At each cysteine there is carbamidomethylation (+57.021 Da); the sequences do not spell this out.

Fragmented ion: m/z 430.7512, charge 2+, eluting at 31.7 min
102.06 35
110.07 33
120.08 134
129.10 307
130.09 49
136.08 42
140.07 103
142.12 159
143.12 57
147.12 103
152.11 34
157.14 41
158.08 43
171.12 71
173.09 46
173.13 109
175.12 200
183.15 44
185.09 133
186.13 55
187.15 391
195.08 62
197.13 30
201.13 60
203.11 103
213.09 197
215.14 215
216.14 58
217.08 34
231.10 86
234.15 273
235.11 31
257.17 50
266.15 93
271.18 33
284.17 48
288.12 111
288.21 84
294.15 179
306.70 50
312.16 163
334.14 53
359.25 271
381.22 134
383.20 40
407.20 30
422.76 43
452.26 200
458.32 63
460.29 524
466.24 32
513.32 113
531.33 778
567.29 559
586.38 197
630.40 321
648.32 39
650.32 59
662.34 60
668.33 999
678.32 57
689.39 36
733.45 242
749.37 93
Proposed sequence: ETVATAIR
P(correct): 99%
Not ruled out: none found
Calculated monoisotopic mass: 859.4763 Da; Bonds covered: 6 of 7; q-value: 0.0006; From protein: Glycine--tRNA ligase beta subunit (glyS, A0A1D2LCX4); Species: Brochothrix thermosphacta; Observed mass: 859.488 Da
Peak assignments:
102.06 35 a(1)+
110.07 33 none
120.08 134 none
129.10 307 none
130.09 49 none
136.08 42 none
140.07 103 none
142.12 159 none
143.12 57 none
147.12 103 none
152.11 34 none
157.14 41 none
158.08 43 none
171.12 71 none
173.09 46 none
173.13 109 none
175.12 200 y(1)+
183.15 44 none
185.09 133 none
186.13 55 none
187.15 391 none
195.08 62 none
197.13 30 none
201.13 60 none
203.11 103 a(2)+
213.09 197 b(2)-H2O+
215.14 215 none
216.14 58 none
217.08 34 none
231.10 86 b(2)+
234.15 273 none
235.11 31 none
257.17 50 y(5)-H2O++
266.15 93 none
271.18 33 y(2)-NH3+
284.17 48 none
288.12 111 none
288.21 84 y(2)+
294.15 179 none
306.70 50 y(6)-H2O++
312.16 163 b(3)-H2O+
334.14 53 none
359.25 271 y(3)+
381.22 134 none
383.20 40 b(4)-H2O+
407.20 30 none
422.76 43 none
452.26 200 none
458.32 63 none
460.29 524 y(4)+
466.24 32 none
513.32 113 y(5)-H2O+
531.33 778 y(5)+
567.29 559 none
586.38 197 none
630.40 321 y(6)+
648.32 39 none
650.32 59 none
662.34 60 none
668.33 999 none
678.32 57 none
689.39 36 none
733.45 242 none
749.37 93 none

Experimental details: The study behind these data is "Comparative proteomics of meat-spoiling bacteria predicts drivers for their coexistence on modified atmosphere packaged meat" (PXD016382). Conditions of this sample: material: bacterial cells; medium: meat simulation medium; time: exponential growth phase. Digested with trypsin. Instrument = Q Exactive HF-X; fragmentation = HCD.